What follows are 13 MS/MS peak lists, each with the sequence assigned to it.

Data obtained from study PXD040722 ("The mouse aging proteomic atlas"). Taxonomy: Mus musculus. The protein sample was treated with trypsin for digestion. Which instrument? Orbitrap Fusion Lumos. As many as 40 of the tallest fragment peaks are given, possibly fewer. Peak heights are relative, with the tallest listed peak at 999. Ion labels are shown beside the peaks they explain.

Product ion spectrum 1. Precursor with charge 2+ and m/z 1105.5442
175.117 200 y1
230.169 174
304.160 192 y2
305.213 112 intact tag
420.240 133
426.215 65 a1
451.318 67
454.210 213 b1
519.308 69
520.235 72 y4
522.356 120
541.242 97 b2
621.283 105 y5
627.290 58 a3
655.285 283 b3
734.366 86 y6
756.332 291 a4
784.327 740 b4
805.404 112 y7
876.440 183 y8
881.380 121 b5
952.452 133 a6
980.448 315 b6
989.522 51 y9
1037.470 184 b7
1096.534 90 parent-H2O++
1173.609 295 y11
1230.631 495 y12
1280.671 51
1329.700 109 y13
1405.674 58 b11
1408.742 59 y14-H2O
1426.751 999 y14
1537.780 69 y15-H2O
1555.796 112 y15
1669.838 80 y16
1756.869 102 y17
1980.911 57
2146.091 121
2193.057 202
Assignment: [+304.2071]-C[+45.9877]SNEPVGPSIAALTSEER
How sure: strong, 90%

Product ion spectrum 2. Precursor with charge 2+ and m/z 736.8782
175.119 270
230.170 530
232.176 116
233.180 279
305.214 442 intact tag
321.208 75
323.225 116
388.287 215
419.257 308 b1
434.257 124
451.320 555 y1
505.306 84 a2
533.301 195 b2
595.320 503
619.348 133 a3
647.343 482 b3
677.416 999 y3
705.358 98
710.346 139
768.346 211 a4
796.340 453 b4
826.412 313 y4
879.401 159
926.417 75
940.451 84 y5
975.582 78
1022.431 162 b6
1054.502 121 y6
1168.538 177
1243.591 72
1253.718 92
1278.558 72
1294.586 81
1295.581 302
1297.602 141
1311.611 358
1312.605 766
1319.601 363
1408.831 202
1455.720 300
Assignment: [+304.2071]-NNNC[+45.9877]PEK[+304.2071]
How sure: strong, 90%

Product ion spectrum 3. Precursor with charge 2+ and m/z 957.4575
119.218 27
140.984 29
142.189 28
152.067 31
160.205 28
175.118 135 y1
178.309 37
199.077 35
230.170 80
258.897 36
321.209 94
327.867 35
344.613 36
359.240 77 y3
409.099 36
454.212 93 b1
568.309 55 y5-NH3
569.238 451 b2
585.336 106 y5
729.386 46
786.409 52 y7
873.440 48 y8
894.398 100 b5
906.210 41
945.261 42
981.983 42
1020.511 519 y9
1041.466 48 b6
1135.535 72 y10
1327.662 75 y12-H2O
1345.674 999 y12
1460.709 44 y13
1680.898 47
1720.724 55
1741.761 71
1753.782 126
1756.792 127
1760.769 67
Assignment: [+304.2071]-C[+45.9877]DPIDFSNSPEALR
How sure: strong, 90%

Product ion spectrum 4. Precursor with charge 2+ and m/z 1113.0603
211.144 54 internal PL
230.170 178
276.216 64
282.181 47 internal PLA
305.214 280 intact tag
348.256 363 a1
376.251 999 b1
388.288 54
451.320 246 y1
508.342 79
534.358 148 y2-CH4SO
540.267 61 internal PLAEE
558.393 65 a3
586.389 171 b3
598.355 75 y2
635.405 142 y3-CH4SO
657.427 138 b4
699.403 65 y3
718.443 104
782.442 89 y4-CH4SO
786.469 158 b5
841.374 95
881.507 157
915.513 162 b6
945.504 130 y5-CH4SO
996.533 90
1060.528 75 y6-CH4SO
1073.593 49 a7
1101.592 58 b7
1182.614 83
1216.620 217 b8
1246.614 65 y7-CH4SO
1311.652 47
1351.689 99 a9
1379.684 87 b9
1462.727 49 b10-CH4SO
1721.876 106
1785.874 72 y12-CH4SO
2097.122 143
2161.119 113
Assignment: [TMTpro]-APLAEEWDYM[Oxidation]TM[Oxidation]K[TMTpro]
How sure: very strong, 99%

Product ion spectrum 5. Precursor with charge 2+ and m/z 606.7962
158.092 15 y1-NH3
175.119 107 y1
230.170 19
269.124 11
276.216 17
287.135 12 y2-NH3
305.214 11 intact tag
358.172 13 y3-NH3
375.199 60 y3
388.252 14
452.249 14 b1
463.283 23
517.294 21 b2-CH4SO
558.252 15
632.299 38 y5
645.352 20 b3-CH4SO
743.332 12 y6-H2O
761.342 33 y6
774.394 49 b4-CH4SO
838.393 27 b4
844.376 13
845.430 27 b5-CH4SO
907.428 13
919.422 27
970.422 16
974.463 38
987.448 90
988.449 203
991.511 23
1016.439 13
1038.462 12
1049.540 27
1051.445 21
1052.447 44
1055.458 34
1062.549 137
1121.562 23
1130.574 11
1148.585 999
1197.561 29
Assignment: [TMTpro]-M[Oxidation]EQEAER
How sure: strong, 85%

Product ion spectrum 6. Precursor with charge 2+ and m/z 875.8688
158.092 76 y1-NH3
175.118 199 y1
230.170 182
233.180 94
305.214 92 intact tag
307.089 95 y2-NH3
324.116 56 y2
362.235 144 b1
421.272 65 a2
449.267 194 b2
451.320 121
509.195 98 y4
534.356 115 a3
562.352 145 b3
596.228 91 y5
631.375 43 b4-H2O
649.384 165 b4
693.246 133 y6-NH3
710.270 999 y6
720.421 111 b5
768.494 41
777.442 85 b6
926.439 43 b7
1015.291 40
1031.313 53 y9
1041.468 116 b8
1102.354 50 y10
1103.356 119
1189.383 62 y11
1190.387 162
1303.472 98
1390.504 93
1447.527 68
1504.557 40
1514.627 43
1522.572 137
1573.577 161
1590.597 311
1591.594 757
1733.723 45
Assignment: [+304.2071]-GSLSAGC[+45.9877]DNSGQC[+45.9877]R
How sure: strong, 90%

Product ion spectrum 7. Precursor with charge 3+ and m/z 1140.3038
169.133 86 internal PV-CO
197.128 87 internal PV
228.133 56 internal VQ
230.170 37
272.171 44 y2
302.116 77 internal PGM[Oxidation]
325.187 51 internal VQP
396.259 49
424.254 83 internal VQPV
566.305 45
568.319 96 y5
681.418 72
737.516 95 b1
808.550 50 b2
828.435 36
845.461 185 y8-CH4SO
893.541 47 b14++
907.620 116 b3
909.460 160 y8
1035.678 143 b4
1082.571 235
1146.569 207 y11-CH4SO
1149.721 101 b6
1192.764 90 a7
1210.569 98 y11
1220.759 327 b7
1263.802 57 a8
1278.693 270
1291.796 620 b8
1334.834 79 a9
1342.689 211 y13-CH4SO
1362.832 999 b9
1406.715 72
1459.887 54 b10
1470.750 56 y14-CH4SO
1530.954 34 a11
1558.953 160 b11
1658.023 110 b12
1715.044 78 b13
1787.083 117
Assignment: [TMTpro]-K[TMTpro]AVQGGAAAPVVGAVQPVPGM[Oxidation]PPM[Oxidation]PQAPR
How sure: very strong, 99%

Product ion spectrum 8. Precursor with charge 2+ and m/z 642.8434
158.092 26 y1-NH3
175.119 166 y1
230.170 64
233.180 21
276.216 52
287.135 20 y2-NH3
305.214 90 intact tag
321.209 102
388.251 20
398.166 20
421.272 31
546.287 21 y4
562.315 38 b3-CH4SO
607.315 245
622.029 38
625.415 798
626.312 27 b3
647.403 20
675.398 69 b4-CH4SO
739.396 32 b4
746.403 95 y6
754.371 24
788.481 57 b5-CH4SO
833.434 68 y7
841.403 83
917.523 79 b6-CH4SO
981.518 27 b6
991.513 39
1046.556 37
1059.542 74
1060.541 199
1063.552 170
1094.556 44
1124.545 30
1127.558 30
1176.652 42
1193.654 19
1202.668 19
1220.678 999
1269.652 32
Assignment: [TMTpro]-M[Oxidation]SSILEER
How sure: strong, 90%

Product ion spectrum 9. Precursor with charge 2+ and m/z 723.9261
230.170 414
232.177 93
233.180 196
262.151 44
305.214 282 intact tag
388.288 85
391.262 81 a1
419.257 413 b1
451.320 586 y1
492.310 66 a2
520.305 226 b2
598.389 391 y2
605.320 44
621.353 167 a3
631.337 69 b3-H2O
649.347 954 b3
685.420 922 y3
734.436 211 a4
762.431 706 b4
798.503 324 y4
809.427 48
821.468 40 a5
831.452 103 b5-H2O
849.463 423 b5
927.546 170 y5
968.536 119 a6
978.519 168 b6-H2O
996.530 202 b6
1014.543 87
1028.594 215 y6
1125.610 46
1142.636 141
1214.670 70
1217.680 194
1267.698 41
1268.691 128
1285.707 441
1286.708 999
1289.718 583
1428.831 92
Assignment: [TMTpro]-NTEISFK[TMTpro]
How sure: very strong, 99%

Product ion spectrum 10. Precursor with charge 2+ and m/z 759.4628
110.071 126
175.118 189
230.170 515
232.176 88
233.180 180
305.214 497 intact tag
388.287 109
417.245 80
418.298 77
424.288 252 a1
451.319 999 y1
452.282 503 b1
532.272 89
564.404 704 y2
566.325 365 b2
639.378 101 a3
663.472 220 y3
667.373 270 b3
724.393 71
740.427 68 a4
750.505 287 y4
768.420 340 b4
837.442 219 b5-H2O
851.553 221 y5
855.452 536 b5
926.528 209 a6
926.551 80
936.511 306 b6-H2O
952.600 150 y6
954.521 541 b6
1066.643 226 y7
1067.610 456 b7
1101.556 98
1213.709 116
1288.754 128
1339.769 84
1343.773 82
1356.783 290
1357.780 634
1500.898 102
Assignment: [TMTpro]-FNTTSVIK[TMTpro]
How sure: very strong, 99%

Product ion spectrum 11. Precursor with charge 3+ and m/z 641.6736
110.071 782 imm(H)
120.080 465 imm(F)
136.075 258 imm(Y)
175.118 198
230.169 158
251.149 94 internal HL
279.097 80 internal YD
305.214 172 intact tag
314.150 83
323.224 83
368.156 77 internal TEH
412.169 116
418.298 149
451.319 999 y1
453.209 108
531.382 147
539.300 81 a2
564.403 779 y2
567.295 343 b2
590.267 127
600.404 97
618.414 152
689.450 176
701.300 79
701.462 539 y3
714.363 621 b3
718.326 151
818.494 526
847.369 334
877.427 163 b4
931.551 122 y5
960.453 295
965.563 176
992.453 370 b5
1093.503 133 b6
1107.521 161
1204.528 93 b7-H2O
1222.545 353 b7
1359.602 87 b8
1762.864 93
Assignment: [+304.2071]-C[+45.9877]IFYDTEHLK[+304.2071]
How sure: strong, 90%

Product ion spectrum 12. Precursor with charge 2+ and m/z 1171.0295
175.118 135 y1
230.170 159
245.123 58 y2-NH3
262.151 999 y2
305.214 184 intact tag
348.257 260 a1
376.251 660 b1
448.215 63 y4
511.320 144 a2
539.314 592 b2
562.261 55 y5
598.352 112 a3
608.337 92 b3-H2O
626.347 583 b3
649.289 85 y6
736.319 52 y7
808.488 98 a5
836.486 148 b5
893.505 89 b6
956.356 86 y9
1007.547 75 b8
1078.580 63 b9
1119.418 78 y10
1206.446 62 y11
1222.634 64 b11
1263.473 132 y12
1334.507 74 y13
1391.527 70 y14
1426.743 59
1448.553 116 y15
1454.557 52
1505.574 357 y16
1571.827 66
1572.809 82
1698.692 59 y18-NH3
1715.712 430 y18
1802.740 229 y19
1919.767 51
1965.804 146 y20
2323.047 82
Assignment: [+304.2071]-AYSPLGGGAGSYC[+45.9877]ASSNADSR
How sure: strong, 90%

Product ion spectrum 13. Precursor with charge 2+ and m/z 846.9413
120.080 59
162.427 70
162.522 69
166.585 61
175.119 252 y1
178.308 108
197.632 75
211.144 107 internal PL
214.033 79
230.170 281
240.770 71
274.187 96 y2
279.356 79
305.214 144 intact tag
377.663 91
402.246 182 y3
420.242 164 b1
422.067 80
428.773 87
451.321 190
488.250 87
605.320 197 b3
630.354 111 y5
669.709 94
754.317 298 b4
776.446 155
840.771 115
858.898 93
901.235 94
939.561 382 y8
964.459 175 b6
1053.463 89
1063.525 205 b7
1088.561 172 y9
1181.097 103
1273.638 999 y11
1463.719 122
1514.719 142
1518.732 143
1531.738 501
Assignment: [+304.2071]-DGQC[+45.9877]PLVVEQVR
How sure: strong, 90%